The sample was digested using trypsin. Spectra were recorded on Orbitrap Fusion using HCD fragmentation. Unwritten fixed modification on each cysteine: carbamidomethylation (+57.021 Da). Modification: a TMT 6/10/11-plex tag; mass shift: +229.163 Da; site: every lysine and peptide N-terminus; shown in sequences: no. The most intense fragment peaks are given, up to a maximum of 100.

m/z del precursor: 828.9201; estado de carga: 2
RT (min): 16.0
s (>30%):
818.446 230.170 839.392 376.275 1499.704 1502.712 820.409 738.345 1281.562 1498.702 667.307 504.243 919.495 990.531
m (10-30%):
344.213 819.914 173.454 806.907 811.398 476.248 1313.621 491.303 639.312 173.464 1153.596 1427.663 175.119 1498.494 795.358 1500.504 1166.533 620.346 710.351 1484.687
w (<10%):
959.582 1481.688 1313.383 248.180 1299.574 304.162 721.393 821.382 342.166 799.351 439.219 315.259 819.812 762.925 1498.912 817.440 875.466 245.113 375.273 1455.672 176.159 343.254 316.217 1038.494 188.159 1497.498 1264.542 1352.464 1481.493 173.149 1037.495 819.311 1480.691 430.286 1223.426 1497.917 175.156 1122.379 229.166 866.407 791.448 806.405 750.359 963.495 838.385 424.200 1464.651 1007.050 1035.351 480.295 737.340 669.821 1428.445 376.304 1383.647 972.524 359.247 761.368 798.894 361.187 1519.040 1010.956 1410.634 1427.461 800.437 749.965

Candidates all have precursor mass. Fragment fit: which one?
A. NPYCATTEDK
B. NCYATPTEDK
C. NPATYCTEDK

B, NCYATPTEDK.

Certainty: high
Annotation: 230.170 = tag ion; 316.217 = a1; 344.213 = b1; 359.247 = y1-NH3; 376.275 = y1; 476.248 = a2; 491.303 = y2; 504.243 = b2; 620.346 = y3; 639.312 = a3; 667.307 = b3; 710.351 = a4; 721.393 = y4; 738.345 = b4; 800.437 = y5-H2O; 811.398 = a5; 818.446 = y5; 819.914 = parent-H2O++; 820.409 = parent-NH3++; 821.382 = b5-H2O; 839.392 = b5; 919.495 = y6; 972.524 = y7-H2O; 990.531 = y7; 1037.495 = b7; 1038.494 = b7 iso1; 1153.596 = y8; 1166.533 = b8; 1264.542 = b9-NH3; 1281.562 = b9; 1313.621 = y9